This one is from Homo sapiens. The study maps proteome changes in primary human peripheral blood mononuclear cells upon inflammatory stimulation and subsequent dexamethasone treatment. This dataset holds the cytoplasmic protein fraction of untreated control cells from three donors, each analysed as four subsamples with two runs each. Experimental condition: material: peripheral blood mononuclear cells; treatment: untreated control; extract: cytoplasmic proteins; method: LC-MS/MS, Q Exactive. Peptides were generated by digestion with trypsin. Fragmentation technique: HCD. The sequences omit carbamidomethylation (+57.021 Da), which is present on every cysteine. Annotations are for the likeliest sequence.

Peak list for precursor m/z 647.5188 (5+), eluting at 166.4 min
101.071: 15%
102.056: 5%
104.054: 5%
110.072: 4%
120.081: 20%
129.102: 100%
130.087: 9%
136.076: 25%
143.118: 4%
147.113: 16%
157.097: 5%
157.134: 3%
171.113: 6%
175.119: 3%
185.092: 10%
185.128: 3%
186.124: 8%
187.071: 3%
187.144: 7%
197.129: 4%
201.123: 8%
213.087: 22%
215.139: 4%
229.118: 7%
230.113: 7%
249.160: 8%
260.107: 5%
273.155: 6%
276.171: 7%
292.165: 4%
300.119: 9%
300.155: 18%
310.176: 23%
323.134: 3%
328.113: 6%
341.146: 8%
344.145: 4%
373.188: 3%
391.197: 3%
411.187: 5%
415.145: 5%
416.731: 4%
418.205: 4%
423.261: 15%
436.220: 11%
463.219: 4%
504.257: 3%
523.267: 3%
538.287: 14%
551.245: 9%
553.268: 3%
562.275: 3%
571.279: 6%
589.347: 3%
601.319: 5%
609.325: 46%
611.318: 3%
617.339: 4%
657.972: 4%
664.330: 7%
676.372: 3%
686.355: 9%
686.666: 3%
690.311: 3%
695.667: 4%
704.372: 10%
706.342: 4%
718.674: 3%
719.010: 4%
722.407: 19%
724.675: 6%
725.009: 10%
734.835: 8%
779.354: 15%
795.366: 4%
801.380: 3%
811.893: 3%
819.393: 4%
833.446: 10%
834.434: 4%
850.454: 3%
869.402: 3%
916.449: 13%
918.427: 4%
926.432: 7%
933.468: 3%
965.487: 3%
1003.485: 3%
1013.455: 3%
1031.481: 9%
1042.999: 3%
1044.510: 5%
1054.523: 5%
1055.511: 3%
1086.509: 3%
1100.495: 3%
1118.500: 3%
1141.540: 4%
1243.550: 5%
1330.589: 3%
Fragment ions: y1+ 147.113, y2+ 310.176, y3+ 423.261, y4+ 538.287, y5+ 609.325, y6+ 722.407, y7+ 850.454, y8+ 965.487, y24+++ 933.468, b3+ 273.155, b4+ 436.220, b5+ 551.245, b6+ 664.330, b7+ 779.354, b8+ 926.432, b9+ 1054.523, b10+ 1141.540, b10++ 571.279, b13++ 734.835, b17+++ 657.972, b18++ 1042.999, b18+++ 695.667, b19++ 1086.509, b19+++ 724.675, b21+++ 795.366, y1-H2O+ 129.102, y1-NH3+ 130.087, y2-H2O+ 292.165, y7-NH3+ 833.446, y7-H2O++ 416.731, y9-NH3++ 523.267, b4-H2O+ 418.205, b10-H2O++ 562.275, internal SP-CO 157.097, internal LA-CO 157.134, internal SP 185.092, internal LA 185.128, internal GK 186.124, internal AD 187.071, internal IS 201.123, internal PD 213.087, internal DL 229.118, internal FK 276.171, internal SPD 300.119, internal LAD 300.155, internal PDD 328.113, internal PDQ 341.146, internal DLD 344.145, internal DFK 391.197, internal SPDD 415.145, internal ADLY 463.219, internal PSRY 504.257, internal PSRYI 617.339, internal PSRYIS 704.372, immonium Q 101.071, immonium F 120.081, immonium Y 136.076, b19+++ M+1 725.009
Ranked matches: {"SGKYDLDFKSPDDPSRYISPDQLADLYK": 0.99}
Calculated mass: 3232.5564 Da
Backbone bonds with an ion: 20 of 27
Protein: Alpha-enolase (ENO1, P06733)
Precursor neutral mass: 3232.558 Da
Residues the ladder does not order: S1-K3, P11-D13, P14-Y17